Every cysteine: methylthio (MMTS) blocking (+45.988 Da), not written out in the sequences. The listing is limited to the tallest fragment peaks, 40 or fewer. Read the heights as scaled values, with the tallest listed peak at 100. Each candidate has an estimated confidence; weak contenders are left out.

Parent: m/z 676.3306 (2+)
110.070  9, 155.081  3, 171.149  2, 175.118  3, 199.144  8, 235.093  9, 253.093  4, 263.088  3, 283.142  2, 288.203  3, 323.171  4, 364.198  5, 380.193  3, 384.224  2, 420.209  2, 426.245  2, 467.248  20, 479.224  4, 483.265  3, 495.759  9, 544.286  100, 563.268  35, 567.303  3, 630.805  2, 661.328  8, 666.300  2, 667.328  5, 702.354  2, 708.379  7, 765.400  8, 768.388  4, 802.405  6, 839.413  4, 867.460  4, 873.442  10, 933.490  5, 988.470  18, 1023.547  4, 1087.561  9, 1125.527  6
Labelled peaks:
| m/z | ion |
|---|---|
| 110.07 | immonium H |
| 175.12 | y1 |
| 199.14 | a2 |
| 288.20 | y2 |
| 364.20 | b3 |
| 479.22 | b4 |
| 563.27 | y10²⁺ |
| 667.33 | p-H2O²⁺ |
| 802.41 | y7 |
| 873.44 | y8 |
| 988.47 | y9 |
| 1125.53 | y10 |
Best candidate: [Delta:H(2)C(2)]-SLHDAGNVDELR
Conf.: 0.85
Monoisotopic mass: 1350.6528 Da
Precursor mass error: -4.5 ppm
Matched intensity: 33%
Source protein: F-BAR domain-containing protein (HPBE_LOCUS9834, A0A3P7ZEG5)
Organism: Heligmosomoides polygyrus
Precursor neutral mass: 1350.647 Da

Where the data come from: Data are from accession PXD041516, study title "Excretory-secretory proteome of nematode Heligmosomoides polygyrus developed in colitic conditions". The analysed material came from Heligmosomoides polygyrus bakeri. Conditions of this sample: material: excretory-secretory products; time: L4 stage (6 days post infection). Digestion of the proteins employed trypsin. The mass spectrometer used for acquisition was LTQ Orbitrap Elite.